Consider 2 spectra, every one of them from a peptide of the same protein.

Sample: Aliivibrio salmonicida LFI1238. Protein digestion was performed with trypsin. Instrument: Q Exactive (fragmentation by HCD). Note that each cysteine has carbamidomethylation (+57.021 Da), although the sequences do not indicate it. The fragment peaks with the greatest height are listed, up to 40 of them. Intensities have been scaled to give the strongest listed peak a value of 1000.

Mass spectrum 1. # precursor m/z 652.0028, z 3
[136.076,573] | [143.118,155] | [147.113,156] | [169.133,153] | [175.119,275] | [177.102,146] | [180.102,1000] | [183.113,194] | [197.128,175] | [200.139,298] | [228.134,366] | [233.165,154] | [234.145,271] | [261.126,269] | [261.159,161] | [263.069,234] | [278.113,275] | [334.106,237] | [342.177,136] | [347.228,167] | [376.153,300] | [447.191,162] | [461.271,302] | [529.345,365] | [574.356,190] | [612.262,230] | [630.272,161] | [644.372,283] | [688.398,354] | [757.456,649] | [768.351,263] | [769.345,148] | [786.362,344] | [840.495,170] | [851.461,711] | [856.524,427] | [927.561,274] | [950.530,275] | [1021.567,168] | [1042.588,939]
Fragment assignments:
147.113: y1
234.145: y2
347.228: y3
461.271: y4
574.356: y5
688.398: y6
851.461: y7
950.530: y8
1021.567: y9
228.134: b2
630.272: b6
786.362: b8
612.262: b6-H2O
768.351: b8-H2O
200.139: a2
278.113: YN internal
342.177: NIN internal
136.076: immonium Y
Putative IDs:
  QVATDDVGFAVYNINLSK, almost certain, 99%
Likely co-fragmented peptide: IM[Oxidation]DAVIDQLLR (2+), giving y1 175.119, b2 261.126, b3 376.153, b4 447.191, y4 529.345, y5 644.372, y6 757.456, y7 856.524, y8 927.561, y9 1042.588

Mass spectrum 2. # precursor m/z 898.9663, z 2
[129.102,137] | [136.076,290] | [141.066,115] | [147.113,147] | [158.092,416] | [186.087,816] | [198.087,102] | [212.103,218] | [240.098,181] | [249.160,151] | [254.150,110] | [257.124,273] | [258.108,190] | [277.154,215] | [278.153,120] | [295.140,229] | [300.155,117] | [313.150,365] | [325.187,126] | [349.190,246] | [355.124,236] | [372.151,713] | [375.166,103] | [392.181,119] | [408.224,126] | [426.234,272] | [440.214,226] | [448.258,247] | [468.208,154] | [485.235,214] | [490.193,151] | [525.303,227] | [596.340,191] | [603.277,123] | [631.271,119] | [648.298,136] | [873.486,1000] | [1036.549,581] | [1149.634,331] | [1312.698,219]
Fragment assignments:
147.113: y1
278.153: y2
349.190: y3
448.258: y4
873.486: y8
1036.549: y9
1149.634: y10
1312.698: y11
186.087: b2
257.124: b3
372.151: b4
485.235: b5
648.298: b6
129.102: y1-H2O
240.098: b3-NH3
355.124: b4-NH3
468.208: b5-NH3
631.271: b6-NH3
158.092: a2
212.103: PN internal
249.160: LY-CO internal
258.108: AAD internal
277.154: LY internal
295.140: PNT-H2O internal
300.155: ADL internal
313.150: PNT internal
375.166: YPN internal
392.181: DLY internal
426.234: PNTL internal
525.303: PNTLV internal
596.340: PNTLVA internal
136.076: immonium Y
Putative IDs:
  NAADLYLYPNTLVAMK, almost certain, 99%

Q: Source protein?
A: 2',3'-cyclic-nucleotide 2'-phosphodiesterase/3'-nucleotidase (cpdB, B6ELP1).

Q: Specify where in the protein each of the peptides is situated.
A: NAADLYLYPNTLVAMK (446-461), QVATDDVGFAVYNINLSK (643-660).

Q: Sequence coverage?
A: Out of 660 residues, 34; that is 5%.